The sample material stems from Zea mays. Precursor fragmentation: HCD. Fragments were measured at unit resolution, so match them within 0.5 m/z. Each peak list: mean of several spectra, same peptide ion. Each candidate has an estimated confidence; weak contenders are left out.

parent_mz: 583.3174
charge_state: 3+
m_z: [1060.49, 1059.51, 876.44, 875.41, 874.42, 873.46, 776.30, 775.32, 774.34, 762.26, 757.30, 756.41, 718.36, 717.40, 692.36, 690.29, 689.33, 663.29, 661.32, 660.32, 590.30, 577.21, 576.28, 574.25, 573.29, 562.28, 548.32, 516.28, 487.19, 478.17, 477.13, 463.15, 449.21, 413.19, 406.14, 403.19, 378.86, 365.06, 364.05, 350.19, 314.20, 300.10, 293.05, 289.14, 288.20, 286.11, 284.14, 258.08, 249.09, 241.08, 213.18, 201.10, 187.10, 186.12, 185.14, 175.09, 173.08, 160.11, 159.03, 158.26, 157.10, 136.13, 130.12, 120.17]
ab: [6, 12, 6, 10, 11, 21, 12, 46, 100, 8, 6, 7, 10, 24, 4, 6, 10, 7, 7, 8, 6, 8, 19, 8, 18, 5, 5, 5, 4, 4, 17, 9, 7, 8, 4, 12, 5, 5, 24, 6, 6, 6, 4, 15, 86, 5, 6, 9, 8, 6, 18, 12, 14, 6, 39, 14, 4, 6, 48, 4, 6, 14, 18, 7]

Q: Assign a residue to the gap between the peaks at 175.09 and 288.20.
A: The match is leucine or isoleucine (L/I): gap 113.11, residue mass 113.08.

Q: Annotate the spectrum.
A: 175.09 y_1 +R, 288.20 y_2 +I, 403.19 y_3 +D, 573.29 y_5 +GI, 660.32 y_6 +S, 717.40 y_7 +G, 774.34 y_8 +G, 873.46 y_9 +V, 1059.51 y_10 +W, 213.18 b_2 +VI, 284.14 b_3 +A, 413.19 b_4 +E, 576.28 b_5 +Y, 689.33 b_6 +I, 157.10 y_1-H2O, 756.41 y_8-H2O, 185.14 a_2, 548.32 a_5, 136.13 Imm-Y, 159.03 Imm-W, 574.25 y_5 13C, 577.21 b_5 13C, 690.29 b_6 13C, 718.36 y_7 13C, 775.32 y_8 13C, 874.42 y_9 13C, 1060.49 y_10 13C

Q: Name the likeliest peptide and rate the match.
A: VIAEYIWVGGSGIDIR
Chance of being right: 0.99